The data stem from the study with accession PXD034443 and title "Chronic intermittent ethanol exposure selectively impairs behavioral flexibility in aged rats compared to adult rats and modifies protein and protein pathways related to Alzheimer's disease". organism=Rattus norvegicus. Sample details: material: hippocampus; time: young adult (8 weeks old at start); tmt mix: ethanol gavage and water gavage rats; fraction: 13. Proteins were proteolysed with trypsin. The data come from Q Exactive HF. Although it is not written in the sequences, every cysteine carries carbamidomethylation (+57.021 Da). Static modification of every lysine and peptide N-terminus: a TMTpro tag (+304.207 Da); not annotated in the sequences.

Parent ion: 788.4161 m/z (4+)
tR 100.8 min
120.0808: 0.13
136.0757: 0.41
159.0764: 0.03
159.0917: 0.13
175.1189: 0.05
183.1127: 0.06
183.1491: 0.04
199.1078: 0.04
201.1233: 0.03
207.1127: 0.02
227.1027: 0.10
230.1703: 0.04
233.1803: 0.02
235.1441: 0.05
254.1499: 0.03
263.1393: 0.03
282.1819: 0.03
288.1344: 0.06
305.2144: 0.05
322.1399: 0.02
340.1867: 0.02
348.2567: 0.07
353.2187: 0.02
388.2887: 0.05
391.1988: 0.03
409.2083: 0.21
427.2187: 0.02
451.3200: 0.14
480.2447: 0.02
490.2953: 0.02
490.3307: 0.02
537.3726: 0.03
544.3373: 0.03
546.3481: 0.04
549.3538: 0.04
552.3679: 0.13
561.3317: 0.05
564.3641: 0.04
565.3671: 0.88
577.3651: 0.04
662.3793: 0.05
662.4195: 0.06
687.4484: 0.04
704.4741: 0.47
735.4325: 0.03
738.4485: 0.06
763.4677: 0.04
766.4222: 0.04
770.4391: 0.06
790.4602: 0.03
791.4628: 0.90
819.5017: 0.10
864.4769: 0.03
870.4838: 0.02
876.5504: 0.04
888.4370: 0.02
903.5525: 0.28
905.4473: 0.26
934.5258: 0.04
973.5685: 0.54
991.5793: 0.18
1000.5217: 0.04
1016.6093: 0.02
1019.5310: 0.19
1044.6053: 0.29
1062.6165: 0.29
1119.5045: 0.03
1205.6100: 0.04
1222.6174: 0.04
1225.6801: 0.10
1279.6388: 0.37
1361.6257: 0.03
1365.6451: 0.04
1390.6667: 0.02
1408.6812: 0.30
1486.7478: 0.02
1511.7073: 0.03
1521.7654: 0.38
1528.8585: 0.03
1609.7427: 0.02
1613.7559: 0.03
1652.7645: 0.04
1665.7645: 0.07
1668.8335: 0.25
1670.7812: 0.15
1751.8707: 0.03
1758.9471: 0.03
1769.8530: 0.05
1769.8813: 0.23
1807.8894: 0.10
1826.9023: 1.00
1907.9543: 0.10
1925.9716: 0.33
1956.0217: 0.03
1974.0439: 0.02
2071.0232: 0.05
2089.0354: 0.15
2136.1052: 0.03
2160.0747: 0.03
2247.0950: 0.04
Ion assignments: 175.1189 y1 +R, 704.4741 y3 +PK, 819.5017 y4 +D, 934.5258 y5 +D, 1222.6174 y7 +CQ, 1279.6388 y8 +G, 427.2187 y8^3+, 1408.6812 y9 +E, 1521.7654 y10 +L, 1668.8335 y11 +F, 1769.8813 y12 +T, 1826.9023 y13 +G, 1925.9716 y14 +V, 2160.0747 y16 +AY, 2247.0950 y17 +S, 565.3671 b2 +FI, 662.4195 b3 +P, 791.4628 b4 +E, 991.5793 b6 +IS, 1062.6165 b7 +A, 1225.6801 b8 +Y, 687.4484 y3-NH3, 1390.6667 y9-H2O, 1751.8707 y12-H2O, 905.4473 y13-NH3^2+, 1907.9543 y14-H2O, 973.5685 b6-H2O, 1044.6053 b7-H2O, 537.3726 a2, 763.4677 a4, 159.0764 internal SA, 183.1127 internal IS-H2O, 199.1078 internal PE-CO, 201.1233 internal IS, 227.1027 internal PE, 235.1441 internal YV-CO, 263.1393 internal YV, 322.1399 internal SAY, 340.1867 internal IPE, 391.1988 internal AYVG, 120.0808 immonium F, 136.0757 immonium Y, 305.2144 tag ion
Ranked matches:
* FIPEISAYVGTFLEGCQDDPKR [0.99]
Modified residues: only the fixed ones; Molecular formula: C130[13C]14H222N30[15N]4O42S; Precursor error: +0.0 ppm; Matched intensity: 73%; Cleavages seen: 18 of 21; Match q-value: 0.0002; Protein match: Myb-binding protein 1A (Mybbp1a, O35821); Residues: 346-367; Measured neutral mass: 3149.635 Da